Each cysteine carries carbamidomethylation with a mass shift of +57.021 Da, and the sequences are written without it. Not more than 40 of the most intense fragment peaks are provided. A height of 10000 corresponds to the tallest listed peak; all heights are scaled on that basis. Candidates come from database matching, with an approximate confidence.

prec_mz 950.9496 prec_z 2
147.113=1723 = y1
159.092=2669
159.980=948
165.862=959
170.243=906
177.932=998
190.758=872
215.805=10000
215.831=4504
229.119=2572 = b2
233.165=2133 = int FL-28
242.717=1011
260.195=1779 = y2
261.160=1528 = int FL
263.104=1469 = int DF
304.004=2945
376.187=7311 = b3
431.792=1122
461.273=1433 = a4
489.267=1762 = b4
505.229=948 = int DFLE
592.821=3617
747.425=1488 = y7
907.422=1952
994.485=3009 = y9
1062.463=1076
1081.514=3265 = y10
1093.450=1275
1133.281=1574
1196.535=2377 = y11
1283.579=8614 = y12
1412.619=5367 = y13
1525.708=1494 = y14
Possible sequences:
  LDFLESDSSCSSEALLK (0.99)
Modifications: only the fixed ones | Precursor mass error: +3.9 ppm | Bonds covered: 10 of 16 | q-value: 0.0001 | Organism: Bos taurus | Order not shown by the fragments: L1-D2, S9-C10, S11-L15

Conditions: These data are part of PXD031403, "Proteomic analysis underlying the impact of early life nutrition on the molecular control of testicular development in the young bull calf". This sample is of Bos taurus origin. Holstein bull calves were fed a high or moderate plane of nutrition for the first 12 weeks of life. Testes parenchyma proteomes were compared to see how early life nutrition affects testicular development. Sample conditions: material: testes parenchyma. Proteins were digested with trypsin. The measurements used Q Exactive as the mass spectrometer and HCD for fragmentation.